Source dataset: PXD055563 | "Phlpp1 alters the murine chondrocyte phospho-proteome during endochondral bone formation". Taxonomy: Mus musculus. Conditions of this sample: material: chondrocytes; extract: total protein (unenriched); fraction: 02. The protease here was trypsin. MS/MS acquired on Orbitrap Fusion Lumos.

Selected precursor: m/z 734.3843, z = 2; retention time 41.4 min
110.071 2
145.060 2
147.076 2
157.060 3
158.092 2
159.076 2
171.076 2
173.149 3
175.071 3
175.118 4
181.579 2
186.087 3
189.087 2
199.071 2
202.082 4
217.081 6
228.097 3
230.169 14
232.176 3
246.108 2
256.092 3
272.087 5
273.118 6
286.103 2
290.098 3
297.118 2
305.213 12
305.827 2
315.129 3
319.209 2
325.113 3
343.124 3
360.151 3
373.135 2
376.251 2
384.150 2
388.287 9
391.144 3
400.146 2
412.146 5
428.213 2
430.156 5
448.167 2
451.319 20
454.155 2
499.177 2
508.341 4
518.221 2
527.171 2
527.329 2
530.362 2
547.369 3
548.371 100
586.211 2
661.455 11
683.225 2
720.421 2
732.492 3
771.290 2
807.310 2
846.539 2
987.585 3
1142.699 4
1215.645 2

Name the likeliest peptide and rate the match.
SSDTGSSNALPK(+304.21)
Posterior probability: 0.99

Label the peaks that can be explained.
145.060 is internal GS, 147.076 is a2, 157.060 is b2-H2O, 158.092 is internal NA-CO, 159.076 is internal TG, 175.071 is b2, 186.087 is internal NA, 189.087 is internal DT-CO, 199.071 is internal DT-H2O, 202.082 is internal SN, 217.081 is internal DT, 228.097 is internal TGS-H2O, 246.108 is internal TGS, 272.087 is b3-H2O, 273.118 is internal SNA, 290.098 is b3, 305.213 is whole tag, 360.151 is internal SSNA, 373.135 is b4-H2O, 391.144 is b4, 430.156 is b5-H2O, 448.167 is b5, 451.319 is y1, 530.362 is y2-H2O, 548.371 is y2, 661.455 is y3, 732.492 is y4, 807.310 is b9, 846.539 is y5

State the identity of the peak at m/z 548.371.
m/z 548.371 is identified as y2, representing the last 2 residues (PK), charge 1+.

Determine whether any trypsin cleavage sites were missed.
No.

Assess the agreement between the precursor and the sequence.
With a calculated m/z of 734.3841, the error comes to +0.2 ppm.